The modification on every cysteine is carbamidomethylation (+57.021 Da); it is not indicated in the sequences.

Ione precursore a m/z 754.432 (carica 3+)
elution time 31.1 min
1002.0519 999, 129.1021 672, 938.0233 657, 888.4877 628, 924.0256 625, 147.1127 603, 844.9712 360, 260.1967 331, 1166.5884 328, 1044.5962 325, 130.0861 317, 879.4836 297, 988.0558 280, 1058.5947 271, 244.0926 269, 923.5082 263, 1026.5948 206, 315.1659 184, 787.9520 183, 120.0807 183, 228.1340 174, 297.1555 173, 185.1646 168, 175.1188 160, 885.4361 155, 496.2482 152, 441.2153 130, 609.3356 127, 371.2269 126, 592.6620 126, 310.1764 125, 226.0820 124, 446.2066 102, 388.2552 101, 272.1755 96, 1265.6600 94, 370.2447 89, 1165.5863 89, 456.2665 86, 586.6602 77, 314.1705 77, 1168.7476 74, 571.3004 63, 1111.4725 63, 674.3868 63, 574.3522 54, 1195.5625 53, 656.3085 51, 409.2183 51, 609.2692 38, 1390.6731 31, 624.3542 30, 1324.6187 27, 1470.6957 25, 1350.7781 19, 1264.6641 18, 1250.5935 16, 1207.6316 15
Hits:
1. WIRDALRPPLQNINSVQLK, probability 90%
Mods: none
Share of listed intensity explained: 25%
Cleavages seen: 7 of 18
Protein: Cytoskeleton-associated protein 5 (CKAP5, Q14008)
Residues: 194-212
Organism: Homo sapiens
Neutral mass: 2260.274 Da
Stretches of unproven order: W1-R3, A5-R7, P8-N14, S15-V16
Ions assigned:
1002.0519 999 n/a, 129.1021 672 y1-H2O, 938.0233 657 n/a, 888.4877 628 n/a, 924.0256 625 n/a, 147.1127 603 y1, 844.9712 360 n/a, 260.1967 331 y2, 1166.5884 328 n/a, 1044.5962 325 n/a, 130.0861 317 y1-NH3, 879.4836 297 b15-NH3 2+, 988.0558 280 n/a, 1058.5947 271 n/a, 244.0926 269 n/a, 923.5082 263 n/a, 1026.5948 206 n/a, 315.1659 184 n/a, 787.9520 183 n/a, 120.0807 183 n/a, 228.1340 174 n/a, 297.1555 173 n/a, 185.1646 168 n/a, 175.1188 160 n/a, 885.4361 155 n/a, 496.2482 152 n/a, 441.2153 130 n/a, 609.3356 127 n/a, 371.2269 126 y3-NH3, 592.6620 126 n/a, 310.1764 125 n/a, 226.0820 124 n/a, 446.2066 102 n/a, 388.2552 101 y3, 272.1755 96 a2, 1265.6600 94 n/a, 370.2447 89 y3-H2O, 1165.5863 89 n/a, 456.2665 86 b3, 586.6602 77 n/a, 314.1705 77 n/a, 1168.7476 74 n/a, 571.3004 63 b4, 1111.4725 63 n/a, 674.3868 63 n/a, 574.3522 54 y5, 1195.5625 53 n/a, 656.3085 51 n/a, 409.2183 51 n/a, 609.2692 38 n/a, 1390.6731 31 n/a, 624.3542 30 n/a, 1324.6187 27 n/a, 1470.6957 25 n/a, 1350.7781 19 y12, 1264.6641 18 n/a, 1250.5935 16 n/a, 1207.6316 15 n/a

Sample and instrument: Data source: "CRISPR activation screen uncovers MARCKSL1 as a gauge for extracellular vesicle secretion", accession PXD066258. The biological material was derived from Homo sapiens. The digestion used trypsin. Fragmentation method: HCD.